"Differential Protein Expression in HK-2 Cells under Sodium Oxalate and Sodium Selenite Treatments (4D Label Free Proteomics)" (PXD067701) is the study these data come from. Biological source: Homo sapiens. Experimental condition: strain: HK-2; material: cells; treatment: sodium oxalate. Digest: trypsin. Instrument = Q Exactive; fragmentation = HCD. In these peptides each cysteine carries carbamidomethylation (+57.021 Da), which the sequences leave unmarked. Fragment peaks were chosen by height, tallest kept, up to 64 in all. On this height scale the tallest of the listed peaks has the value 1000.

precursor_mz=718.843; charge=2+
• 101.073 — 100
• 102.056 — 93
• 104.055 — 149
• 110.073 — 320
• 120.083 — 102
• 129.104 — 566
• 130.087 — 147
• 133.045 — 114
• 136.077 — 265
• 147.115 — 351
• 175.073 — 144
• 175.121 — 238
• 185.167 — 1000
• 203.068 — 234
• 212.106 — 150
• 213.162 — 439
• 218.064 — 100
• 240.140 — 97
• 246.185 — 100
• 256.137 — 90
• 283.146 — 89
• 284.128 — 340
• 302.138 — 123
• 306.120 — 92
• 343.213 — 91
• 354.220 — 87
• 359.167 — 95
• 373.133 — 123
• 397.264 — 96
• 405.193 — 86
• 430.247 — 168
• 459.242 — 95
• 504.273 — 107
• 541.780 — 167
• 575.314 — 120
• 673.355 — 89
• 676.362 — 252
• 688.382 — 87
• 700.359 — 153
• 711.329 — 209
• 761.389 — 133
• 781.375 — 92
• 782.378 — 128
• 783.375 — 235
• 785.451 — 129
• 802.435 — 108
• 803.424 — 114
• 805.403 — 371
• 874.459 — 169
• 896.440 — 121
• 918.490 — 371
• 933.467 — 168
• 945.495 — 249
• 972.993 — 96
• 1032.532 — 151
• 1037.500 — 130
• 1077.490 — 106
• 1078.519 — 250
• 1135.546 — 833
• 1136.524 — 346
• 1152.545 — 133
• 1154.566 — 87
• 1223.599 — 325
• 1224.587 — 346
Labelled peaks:
* 147.115 = y1
* 246.185 = y2
* 504.273 = y4
* 575.314 = y5
* 676.362 = y6
* 805.403 = y7
* 918.490 = y8
* 1078.519 = y9
* 1135.546 = y10
* 203.068 = b2
* 302.138 = b3
* 359.167 = b4
* 129.104 = y1-H2O
* 130.087 = y1-NH3
* 284.128 = b3-H2O
* 175.073 = a2
* 102.056 = Imm-E
* 133.045 = Imm-C(cam)
Top hit: DSVGCLETAEEVK
Probability correct: 0.99
Mods: only the fixed ones
Formula: C58H97N15O25S
Theoretical neutral mass: 1435.6501 Da
Explained intensity: 36%
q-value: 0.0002
Protein: Myosin-9 (MYH9, P35579)
Protein's organism: Homo sapiens
Precursor neutral mass: 1435.671 Da
Residues whose order the peaks leave open: D1-S2